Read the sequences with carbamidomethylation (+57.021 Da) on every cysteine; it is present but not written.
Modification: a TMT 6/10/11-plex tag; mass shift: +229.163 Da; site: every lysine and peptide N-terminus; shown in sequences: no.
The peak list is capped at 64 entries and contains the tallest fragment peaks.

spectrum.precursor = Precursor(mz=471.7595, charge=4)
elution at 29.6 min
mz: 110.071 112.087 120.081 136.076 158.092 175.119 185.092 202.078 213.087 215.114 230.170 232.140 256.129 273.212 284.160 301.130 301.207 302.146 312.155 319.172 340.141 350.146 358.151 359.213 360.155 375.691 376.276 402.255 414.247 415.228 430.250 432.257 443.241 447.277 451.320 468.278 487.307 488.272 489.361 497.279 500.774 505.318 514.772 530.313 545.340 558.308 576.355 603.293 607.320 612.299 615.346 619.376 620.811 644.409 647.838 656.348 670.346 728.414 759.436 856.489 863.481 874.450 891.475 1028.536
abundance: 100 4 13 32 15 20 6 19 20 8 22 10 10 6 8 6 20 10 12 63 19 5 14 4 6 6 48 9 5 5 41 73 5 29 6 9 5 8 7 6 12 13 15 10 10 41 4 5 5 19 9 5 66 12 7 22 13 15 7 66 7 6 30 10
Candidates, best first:
#1 AEQLGYHPDVILSGR	99%
Mods: only the fixed ones; Matched intensity: 76%; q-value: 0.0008; Measured neutral mass: 1883.009 Da
Identified fragments:
* 110.07 = immonium H
* 432.26 = y4
* 620.81 = b9++
* 856.49 = y8
* 319.17 = y3
* 430.25 = b2
* 558.31 = b3
* 136.08 = immonium Y
* 891.48 = b6
* 230.17 = tag ion
* 175.12 = y1
* 213.09 = int PD
* 301.21 = b1
* 612.30 = b9-NH3++
* 158.09 = y1-NH3
* 514.77 = b7++
* 728.41 = b5
* 358.15 = int GYH
* 670.35 = b10++
* 312.16 = int PDV
* 644.41 = y6
* 545.34 = y5
* 232.14 = y2
* 530.31 = a3
* 302.15 = y3-NH3
* 1028.54 = b7
* 402.26 = a2
* 215.11 = y2-NH3
* 488.27 = y9-H2O++
* 863.48 = a6
* 759.44 = y7
* 874.45 = b6-NH3
* 273.21 = a1
* 301.13 = int YH
* 185.09 = int PD-CO
* 497.28 = y9++
* 414.25 = y4-H2O
* 415.23 = y4-NH3
* 607.32 = y11++
* 350.15 = int HPD
* 112.09 = immonium R-NH3

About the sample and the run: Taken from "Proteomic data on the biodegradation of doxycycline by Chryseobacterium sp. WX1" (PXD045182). The sample was sourced from Chryseobacterium sp. P567. Sample details: strain: WX1; material: cells; time: 24 h; medium: doxycycline degradation medium. The protease used was trypsin. Which instrument and fragmentation? Orbitrap Exploris 480 and HCD.